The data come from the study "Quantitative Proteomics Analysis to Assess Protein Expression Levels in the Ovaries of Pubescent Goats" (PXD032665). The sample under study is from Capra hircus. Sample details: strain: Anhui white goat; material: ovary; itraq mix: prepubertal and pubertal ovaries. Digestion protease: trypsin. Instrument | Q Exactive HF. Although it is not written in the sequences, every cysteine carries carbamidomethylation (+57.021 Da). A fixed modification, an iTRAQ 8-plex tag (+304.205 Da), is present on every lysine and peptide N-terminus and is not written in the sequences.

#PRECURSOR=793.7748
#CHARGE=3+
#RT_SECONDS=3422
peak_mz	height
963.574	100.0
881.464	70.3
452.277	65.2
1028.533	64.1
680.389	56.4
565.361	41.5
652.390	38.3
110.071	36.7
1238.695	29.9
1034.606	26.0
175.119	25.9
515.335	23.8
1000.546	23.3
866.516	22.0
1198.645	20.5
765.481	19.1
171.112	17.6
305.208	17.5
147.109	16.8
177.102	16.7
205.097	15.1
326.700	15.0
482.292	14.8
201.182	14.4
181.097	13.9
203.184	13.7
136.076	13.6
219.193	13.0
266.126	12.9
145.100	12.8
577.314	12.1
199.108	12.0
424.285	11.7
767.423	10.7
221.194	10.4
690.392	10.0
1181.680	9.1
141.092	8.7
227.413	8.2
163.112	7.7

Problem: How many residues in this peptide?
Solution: A total of 19 residues.

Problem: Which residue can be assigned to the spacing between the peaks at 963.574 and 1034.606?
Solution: Observed difference: 71.032. Matching residue: alanine (A). Residue mass: 71.037.

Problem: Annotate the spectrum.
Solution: 110.07 is Imm-H | 171.11 is int. IG | 175.12 is y1 | 177.10 is int. GF-CO | 181.10 is int. PT-H2O | 199.11 is int. PT | 205.10 is int. GF | 266.13 is int. HQ | 326.70 is y5²⁺ | 424.29 is a1 | 452.28 is b1 | 482.29 is y8²⁺ | 515.34 is y4 | 565.36 is b2 | 577.31 is int. PTIHQ | 652.39 is y5 | 680.39 is b3 | 690.39 is int. PTIHQI | 765.48 is y6 | 767.42 is b4 | 866.52 is y7 | 881.46 is b6 | 963.57 is y8 | 1000.55 is a7 | 1028.53 is b7 | 1034.61 is y9 | 1181.68 is y10 | 1198.65 is b9 | 1238.70 is y11

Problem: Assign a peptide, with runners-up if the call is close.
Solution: FLN[+0.9840]SGGFIGFAPTIHQIVR (99%)

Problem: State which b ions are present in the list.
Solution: b1, b2, b3, b4, b6, b7 and b9.

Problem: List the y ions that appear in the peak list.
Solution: y1, y4, y5, y6, y7, y8, y9, y10 and y11.

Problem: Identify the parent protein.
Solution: Procollagen-lysine,2-oxoglutarate 5-dioxygenase 3 (PLOD3, A0A8C2RKA0), residues 176 to 194.